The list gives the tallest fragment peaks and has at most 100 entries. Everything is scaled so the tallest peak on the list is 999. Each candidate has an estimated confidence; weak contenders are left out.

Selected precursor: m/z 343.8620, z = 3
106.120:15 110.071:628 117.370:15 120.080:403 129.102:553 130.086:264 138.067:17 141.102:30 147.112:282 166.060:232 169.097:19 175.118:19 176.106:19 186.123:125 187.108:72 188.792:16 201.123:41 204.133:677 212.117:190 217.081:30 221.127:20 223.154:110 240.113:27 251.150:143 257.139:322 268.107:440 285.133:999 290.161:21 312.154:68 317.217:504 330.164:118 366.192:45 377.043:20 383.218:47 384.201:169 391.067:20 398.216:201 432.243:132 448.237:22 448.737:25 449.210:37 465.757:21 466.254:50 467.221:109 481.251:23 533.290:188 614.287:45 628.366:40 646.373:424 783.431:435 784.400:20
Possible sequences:
1) VFHLTDLGK | secure, 99%
Chemical formula: C48H76N12O13
Calculated monoisotopic mass: 1028.5655 Da
Backbone bonds with an ion: 8 of 8
From protein: 3-hydroxyanthranilate 3,4-dioxygenase (BNA1, A0AAV5QPB3)
Measured neutral mass: 1028.564 Da
Residues the ladder does not order: none
Labelled peaks: y1 147.112, y2 204.133, y3 317.217, y4 432.243, y5 533.290, y6 646.373, y7 783.431, y8++ 465.757, b3 384.201, y1-H2O 129.102, y1-NH3 130.086, y2-H2O 186.123, y2-NH3 187.108, y6-H2O 628.366, y7-H2O++ 383.218, b3-H2O 366.192, int(TD) 217.081, int(HL-CO) 223.154, int(HL) 251.150, int(FH-CO) 257.139, int(FH) 285.133, int(LTD-H2O) 312.154, int(LTD) 330.164, int(FHL) 398.216, int(HLTD) 467.221, imm. H 110.071, imm. F 120.080

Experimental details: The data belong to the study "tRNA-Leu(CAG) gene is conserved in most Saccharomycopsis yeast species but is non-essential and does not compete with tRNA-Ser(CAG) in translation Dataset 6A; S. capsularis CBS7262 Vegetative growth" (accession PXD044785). Sampled organism(s): Saccharomycopsis capsularis. Recorded for this sample: strain: CBS7262; material: cells; time: vegetative growth, 3 days; medium: YPD agar. Digest: trypsin. Mass spectrometer used: Q Exactive. Processing: isotope clusters collapsed and converted to charge 1; other peaks left as measured.